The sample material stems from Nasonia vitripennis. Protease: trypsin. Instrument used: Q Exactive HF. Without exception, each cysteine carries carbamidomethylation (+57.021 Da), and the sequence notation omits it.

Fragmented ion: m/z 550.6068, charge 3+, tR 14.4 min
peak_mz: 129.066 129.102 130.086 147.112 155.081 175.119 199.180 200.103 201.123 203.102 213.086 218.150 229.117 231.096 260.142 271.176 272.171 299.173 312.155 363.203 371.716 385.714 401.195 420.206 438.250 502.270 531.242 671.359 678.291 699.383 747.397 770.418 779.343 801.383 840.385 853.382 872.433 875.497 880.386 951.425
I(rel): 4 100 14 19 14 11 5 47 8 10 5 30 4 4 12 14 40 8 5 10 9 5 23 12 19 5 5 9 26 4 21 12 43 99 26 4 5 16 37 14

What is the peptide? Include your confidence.
KMKPDVATTEESDAK, probability 99%

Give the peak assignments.
129.102  y1-H2O
779.343  y7
880.386  y8
218.150  y2
678.291  y6
147.112  y1
130.086  y1-NH3
951.425  y9
420.206  y4
260.142  b2
770.418  b7
201.123  y2-NH3
531.242  y5-H2O
312.155  PDV internal
385.714  b7^2
699.383  b6
Probably co-isolated: GAAVPSDQQAR/2 at m/z 550.28, with b2 129.066, y1 175.119, b3 200.103, b4 299.173, y4 502.270, y7 801.383